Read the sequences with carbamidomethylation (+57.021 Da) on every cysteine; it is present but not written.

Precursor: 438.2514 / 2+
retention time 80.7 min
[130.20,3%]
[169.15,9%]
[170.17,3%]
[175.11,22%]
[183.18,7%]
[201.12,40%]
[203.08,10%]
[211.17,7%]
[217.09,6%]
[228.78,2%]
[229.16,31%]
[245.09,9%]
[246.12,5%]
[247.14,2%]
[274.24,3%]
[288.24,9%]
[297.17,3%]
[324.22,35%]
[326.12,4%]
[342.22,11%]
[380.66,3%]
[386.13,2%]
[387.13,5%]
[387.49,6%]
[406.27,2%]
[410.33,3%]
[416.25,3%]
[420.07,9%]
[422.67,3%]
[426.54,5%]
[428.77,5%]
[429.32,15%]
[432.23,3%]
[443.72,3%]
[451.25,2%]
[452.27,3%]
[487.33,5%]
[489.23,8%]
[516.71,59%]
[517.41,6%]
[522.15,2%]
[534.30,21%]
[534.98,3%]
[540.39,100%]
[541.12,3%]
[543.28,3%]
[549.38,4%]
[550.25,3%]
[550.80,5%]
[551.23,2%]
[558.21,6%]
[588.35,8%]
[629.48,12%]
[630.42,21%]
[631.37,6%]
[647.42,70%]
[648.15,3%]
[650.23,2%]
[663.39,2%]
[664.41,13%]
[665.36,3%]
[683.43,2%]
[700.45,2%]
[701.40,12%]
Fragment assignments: {"y1": 175.11, "a2": 201.12, "b2-H2O": 211.17, "b2": 229.16, "y2": 288.24, "b3-H2O or y5++": 324.22, "b3": 342.22, "p-H2O++": 429.32, "b4": 489.23, "y4": 534.30, "b5": 588.35, "y5-NH3": 630.42, "y5-NH3 isotope": 631.37, "y5": 647.42, "b6-H2O": 683.43, "b6": 701.40}
Candidates, best first: {"DILM(ox)VIR": "99%"}
Modifications: oxidation on M4 | Theoretical neutral mass: 874.4946 Da | Mass error: -7.3 ppm | Share of listed intensity explained: 47% | Backbone bonds with an ion: 5 of 6 | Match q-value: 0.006 | Source protein: ACT domain-containing protein (AB1Y20_003357, A0AB34JAN3) | Organism: Prymnesium parvum | Precursor neutral mass: 874.488 Da | Order not shown by the fragments: D1-I2

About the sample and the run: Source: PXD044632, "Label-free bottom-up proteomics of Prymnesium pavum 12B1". The sample was prepared from Prymnesium parvum. Experimental condition: strain: 12B1; material: lyophilized cell pellet; extract: tryptic peptides (urea/SDS lysate). Proteins were cut into peptides with trypsin. Setup: Orbitrap Fusion, CID. Low-resolution MS/MS; allow 0.5 m/z on fragment masses.